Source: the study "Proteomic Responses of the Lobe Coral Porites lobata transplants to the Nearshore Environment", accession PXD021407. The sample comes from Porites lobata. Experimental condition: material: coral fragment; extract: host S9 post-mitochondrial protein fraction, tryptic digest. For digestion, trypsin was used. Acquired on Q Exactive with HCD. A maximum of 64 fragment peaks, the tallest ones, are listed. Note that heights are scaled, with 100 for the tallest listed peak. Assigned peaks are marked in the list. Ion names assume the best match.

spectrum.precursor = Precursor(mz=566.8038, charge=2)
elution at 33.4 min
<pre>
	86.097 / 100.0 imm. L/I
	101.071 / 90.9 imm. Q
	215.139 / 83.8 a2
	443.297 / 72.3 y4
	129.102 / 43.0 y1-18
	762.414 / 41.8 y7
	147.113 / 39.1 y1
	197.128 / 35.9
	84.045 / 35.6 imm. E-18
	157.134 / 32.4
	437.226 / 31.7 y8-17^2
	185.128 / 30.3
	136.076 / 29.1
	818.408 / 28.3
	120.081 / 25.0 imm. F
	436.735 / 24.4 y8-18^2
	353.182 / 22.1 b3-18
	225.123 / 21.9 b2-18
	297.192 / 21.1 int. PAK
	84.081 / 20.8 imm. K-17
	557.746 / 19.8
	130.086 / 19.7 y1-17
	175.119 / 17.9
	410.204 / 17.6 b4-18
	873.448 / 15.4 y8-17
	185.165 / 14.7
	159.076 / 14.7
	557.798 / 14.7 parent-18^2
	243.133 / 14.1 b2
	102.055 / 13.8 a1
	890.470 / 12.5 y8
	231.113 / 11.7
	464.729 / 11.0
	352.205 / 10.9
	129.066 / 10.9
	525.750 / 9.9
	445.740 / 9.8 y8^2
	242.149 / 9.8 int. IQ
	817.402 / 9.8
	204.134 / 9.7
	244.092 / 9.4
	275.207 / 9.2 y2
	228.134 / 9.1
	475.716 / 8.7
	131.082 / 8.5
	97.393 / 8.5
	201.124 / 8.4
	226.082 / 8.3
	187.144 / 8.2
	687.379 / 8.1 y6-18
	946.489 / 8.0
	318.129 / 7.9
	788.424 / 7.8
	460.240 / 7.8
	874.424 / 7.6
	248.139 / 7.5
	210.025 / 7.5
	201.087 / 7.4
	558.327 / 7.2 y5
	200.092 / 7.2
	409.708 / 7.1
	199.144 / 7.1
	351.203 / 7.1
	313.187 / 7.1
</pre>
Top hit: EIQGFDPAKK, 99%
Formula: C51H81N13O16; Calculated monoisotopic mass: 1131.5924 Da; Error: +0.6 ppm; Explained intensity: 64%; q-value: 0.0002; Protein match: Thypedin (PLOB_00027377, A0ABN8NT82); Residues: 436-445